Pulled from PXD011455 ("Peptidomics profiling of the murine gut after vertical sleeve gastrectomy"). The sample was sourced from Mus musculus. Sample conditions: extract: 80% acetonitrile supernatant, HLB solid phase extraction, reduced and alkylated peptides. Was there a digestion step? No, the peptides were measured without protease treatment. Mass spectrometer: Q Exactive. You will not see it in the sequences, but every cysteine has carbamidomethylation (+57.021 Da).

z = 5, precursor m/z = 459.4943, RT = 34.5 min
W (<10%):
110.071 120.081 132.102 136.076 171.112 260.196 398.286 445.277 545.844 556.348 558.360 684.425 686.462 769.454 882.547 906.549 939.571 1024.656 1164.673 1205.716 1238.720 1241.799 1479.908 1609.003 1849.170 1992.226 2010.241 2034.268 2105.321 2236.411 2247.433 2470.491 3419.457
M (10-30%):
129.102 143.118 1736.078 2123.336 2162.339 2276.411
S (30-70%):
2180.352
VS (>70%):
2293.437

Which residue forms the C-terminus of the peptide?
Leucine or isoleucine, L/I.

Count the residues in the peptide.
21 residues in total.

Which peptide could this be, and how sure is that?
1) GLLRKGGEKIGEKLKKIGQKI - near certain, 99%

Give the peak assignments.
y1 +I 132.10
y2 +K 260.20
y4 +GQ 445.28
y5 +I 558.36
y6 +K 686.46
y11 1241.80
y18 2010.24
y19 +L 2123.34
y20 +L 2236.41
b2 +GL 171.11
b9 939.57
b12 +IGE 1238.72
b14 +KL 1479.91
b16 +KK 1736.08
b17 +I 1849.17
b19 +GQ 2034.27
b20 +K 2162.34
y18-H2O 1992.23
y19-H2O 2105.32
a2 143.12
precursor 2293.44
int(LRK) 398.29